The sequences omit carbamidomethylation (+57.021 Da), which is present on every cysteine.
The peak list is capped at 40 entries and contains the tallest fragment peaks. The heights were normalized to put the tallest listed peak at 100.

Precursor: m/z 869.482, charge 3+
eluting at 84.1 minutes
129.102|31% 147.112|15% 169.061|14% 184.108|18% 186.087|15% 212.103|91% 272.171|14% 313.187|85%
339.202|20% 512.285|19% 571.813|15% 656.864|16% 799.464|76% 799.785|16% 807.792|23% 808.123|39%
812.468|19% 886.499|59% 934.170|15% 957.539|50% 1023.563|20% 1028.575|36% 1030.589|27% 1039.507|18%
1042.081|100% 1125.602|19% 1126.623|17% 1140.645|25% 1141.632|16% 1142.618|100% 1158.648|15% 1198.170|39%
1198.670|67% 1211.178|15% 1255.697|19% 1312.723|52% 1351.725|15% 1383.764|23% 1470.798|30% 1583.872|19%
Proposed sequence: [+26.0157]-GQPSKPFVGVLSAGINAASPNKELAK
Posterior probability: 80%
Competing matches: other - 20%
Peaks accounted for:
129.102: y1-H2O
147.112: y1
184.108: a2
186.087: int NA
212.103: b2
313.187: int PSK
512.285: b10++
571.813: y11++
656.864: y13++
799.464: y7
886.499: y8
957.539: y9
1023.563: b10
1028.575: y10
1042.081: y21++
1140.645: y23-H2O++
1142.618: y11
1198.170: y24++
1198.670: y24++ isotope
1255.697: y12
1312.723: y13
1351.725: b14
1383.764: y14
1470.798: y15
1583.872: y16

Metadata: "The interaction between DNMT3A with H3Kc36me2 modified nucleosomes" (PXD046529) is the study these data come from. Sample source (organism): Homo sapiens. The sample: material: recombinant DNMT3A1 (1-427) in complex with H3Kc36me2 nucleosomes; treatment: EDC/sulfo-NHS cross-linking; extract: gel bands above DNMT3A1 1-427, tryptic digest. Proteolysis: trypsin. Analysis was carried out on Orbitrap Fusion Lumos.